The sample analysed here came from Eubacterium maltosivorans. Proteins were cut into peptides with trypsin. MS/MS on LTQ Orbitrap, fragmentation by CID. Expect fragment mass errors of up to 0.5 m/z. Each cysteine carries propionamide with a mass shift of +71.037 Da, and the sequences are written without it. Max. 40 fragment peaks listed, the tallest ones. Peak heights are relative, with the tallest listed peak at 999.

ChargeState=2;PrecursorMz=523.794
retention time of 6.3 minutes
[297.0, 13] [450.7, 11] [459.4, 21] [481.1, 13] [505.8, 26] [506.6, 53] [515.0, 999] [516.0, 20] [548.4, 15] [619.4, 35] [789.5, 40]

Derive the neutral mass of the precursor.
1045.573 Da, i.e. (m/z − 1.00728) × 2.

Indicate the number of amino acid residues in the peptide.
Number of residues: 10.

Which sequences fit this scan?
#1 EQGLAATTKK (0.99)

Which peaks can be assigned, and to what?
515.0 prec-H2O++
789.5 y8
619.4 y6